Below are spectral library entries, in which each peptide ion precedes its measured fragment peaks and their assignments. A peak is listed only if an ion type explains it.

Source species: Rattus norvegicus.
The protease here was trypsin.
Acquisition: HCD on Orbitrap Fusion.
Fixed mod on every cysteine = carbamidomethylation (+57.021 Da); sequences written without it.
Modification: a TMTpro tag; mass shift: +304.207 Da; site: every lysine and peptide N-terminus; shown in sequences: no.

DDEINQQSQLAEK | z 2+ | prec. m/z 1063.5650
216.098 = 5 = internal QS,
243.109 = 6 = internal NQ,
305.214 = 28 = whole tag,
329.181 = 3 = internal SQL,
371.167 = 4 = internal NQQ,
420.241 = 46 = b1,
451.319 = 85 = y1,
535.268 = 83 = b2,
562.351 = 15 = y2-H2O,
580.362 = 43 = y2,
636.315 = 21 = a3,
651.399 = 51 = y3,
664.310 = 100 = b3,
749.400 = 13 = a4,
764.483 = 26 = y4,
777.394 = 42 = b4,
863.441 = 7 = a5,
874.531 = 4 = y5-H2O,
875.513 = 8 = y5-NH3,
891.437 = 30 = b5,
892.540 = 6 = y5,
979.574 = 25 = y6,
991.498 = 4 = a6,
1019.496 = 27 = b6,
1090.605 = 4 = y7-NH3,
1107.630 = 5 = y7,
1119.557 = 3 = a7,
1130.527 = 5 = b7-NH3,
1147.552 = 19 = b7,
1216.573 = 7 = b8-H2O,
1234.583 = 7 = b8,
1344.630 = 9 = b9-H2O,
1349.732 = 5 = y9,
1362.642 = 12 = b9,
1475.731 = 8 = b10,
1546.756 = 6 = b11,
1658.785 = 3 = b12-NH3
Assignment confidence: firm, 99%

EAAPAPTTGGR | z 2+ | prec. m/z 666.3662
158.092 = 22 = y1-NH3,
169.097 = 6 = internal AP,
175.119 = 31 = y1,
181.097 = 10 = internal PT-H2O,
199.108 = 7 = internal PT,
215.114 = 7 = y2-NH3,
272.135 = 8 = y3-NH3,
289.162 = 14 = y3,
305.214 = 14 = whole tag,
330.177 = 7 = y7^2,
367.197 = 7 = internal PAPT,
373.183 = 13 = y4-NH3,
390.209 = 15 = y4,
406.262 = 24 = a1,
434.257 = 87 = b1,
477.299 = 10 = a2,
505.294 = 80 = b2,
548.336 = 16 = a3,
571.283 = 36 = y6-NH3,
576.331 = 92 = b3,
588.310 = 36 = y6,
659.347 = 7 = y7,
673.384 = 11 = b4,
716.426 = 13 = a5,
739.372 = 20 = y8-NH3,
744.421 = 58 = b5,
756.399 = 78 = y8,
810.409 = 6 = y9-NH3,
827.437 = 32 = y9,
898.474 = 100 = y10
Assignment confidence: firm, 99%